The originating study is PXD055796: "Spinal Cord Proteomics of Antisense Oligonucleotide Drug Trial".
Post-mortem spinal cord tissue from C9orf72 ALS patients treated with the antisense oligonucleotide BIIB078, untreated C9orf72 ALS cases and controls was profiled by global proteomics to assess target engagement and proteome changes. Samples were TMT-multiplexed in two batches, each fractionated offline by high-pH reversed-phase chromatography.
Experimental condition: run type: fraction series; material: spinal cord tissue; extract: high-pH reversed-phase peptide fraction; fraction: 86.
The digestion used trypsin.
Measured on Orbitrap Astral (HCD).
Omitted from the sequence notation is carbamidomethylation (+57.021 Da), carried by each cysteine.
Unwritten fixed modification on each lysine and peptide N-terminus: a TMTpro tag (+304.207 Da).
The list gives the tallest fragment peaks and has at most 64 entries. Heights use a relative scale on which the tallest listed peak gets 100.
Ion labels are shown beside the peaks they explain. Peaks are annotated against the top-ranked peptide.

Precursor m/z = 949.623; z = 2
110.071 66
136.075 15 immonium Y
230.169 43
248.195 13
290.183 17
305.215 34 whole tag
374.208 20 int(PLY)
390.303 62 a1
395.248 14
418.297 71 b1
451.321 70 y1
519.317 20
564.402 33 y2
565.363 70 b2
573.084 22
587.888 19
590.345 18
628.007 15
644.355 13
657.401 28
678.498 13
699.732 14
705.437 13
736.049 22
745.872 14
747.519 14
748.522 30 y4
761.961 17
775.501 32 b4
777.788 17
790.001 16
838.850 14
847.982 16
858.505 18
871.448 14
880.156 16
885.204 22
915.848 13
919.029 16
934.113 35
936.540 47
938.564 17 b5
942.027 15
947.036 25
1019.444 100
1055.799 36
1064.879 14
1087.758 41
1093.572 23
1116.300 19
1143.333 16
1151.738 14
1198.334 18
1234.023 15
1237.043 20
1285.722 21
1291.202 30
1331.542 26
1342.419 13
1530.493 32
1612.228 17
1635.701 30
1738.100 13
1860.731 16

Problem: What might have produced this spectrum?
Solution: LFPLYVLALLK - very strong

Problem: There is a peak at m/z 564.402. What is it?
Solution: The ion y2 accounts for m/z 564.402: the last 2 residues (LK), charge 1+.

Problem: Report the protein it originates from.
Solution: Protein transport protein Sec24B (SEC24B, O95487), residues 1073 to 1083.

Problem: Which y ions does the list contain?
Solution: y1, y2 and y4.

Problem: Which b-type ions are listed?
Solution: b1, b2, b4 and b5.